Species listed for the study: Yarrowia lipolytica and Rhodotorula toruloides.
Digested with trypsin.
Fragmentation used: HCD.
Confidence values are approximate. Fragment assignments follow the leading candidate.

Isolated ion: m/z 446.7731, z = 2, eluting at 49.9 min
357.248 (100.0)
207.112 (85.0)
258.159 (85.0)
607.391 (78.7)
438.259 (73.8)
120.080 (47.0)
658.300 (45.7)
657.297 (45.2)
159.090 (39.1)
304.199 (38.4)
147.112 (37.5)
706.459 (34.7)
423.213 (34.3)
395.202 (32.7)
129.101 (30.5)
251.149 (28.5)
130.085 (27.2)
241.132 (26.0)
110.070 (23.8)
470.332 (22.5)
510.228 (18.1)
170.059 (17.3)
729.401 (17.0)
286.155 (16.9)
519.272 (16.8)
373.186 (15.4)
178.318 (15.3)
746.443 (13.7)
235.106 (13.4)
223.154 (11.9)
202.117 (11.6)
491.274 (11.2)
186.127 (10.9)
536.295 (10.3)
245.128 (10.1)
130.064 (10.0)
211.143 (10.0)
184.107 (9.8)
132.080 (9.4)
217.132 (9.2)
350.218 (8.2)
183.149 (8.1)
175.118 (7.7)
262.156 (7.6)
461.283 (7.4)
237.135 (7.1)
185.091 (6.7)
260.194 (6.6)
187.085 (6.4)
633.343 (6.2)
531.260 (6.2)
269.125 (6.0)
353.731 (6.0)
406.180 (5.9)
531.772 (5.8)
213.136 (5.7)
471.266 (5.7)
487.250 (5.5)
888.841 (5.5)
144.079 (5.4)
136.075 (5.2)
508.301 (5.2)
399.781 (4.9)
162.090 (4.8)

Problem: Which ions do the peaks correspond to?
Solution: 147.112 is y1 | 260.194 is y2 | 357.248 is y3 | 470.332 is y4 | 607.391 is y5 | 304.199 is y5 2+ | 706.459 is y6 | 353.731 is y6 2+ | 286.155 is b2 | 423.213 is b3 | 536.295 is b4 | 633.343 is b5 | 129.101 is y1-H2O | 130.085 is y1-NH3 | 258.159 is a2 | 508.301 is a4 | 438.259 is precursor-NH3 2+ | 183.149 is int(LP-CO) | 211.143 is int(LP) | 223.154 is int(HL-CO) | 237.135 is int(VH) | 251.149 is int(HL) | 350.218 is int(VHL) | 461.283 is int(HLPL) | 110.070 is immonium H | 159.090 is immonium W

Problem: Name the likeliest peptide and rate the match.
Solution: WVHLPLK - secure, 99%